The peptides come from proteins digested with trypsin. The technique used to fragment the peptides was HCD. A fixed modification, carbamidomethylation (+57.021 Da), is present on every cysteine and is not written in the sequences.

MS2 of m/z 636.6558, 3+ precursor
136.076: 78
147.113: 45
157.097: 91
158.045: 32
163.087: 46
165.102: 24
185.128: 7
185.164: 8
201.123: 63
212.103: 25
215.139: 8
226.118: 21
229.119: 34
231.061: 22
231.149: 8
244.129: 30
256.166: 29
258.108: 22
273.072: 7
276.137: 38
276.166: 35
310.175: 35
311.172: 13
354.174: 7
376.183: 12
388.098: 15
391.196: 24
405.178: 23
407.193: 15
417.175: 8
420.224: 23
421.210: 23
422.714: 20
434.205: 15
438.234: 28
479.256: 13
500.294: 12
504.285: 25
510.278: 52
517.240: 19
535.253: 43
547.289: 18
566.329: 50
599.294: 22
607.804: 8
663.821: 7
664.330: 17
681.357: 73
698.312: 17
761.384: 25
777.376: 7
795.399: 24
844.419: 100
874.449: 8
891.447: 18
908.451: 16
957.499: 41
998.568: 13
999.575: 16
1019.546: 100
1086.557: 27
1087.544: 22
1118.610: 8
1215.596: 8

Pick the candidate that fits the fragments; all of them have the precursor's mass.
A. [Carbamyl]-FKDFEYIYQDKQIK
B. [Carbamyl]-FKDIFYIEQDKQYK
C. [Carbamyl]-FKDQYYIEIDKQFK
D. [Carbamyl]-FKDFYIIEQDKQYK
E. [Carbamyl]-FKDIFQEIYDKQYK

E
The b and y ion matches total 3 for A, 9 for B, 3 for C, 7 for D and 14 for E.

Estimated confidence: 0.99
Marked peaks: 136.08 is imm. Y | 147.11 is y1 | 163.09 is a1 | 310.18 is y2 | 405.18 is internal-FQE | 407.19 is internal-YDK | 417.18 is b3-NH3 | 420.22 is y3-H2O | 421.21 is y3-NH3 | 422.71 is y6++ | 434.21 is b3 | 438.23 is y3 | 479.26 is y7++ | 504.29 is internal-KDIF | 535.25 is internal-YDKQ | 547.29 is b4 | 566.33 is y4 | 599.29 is y9-NH3++ | 607.80 is y9++ | 664.33 is y5-NH3 | 681.36 is y5 | 795.40 is y12++ | 844.42 is y6 | 957.50 is y7 | 1086.56 is y8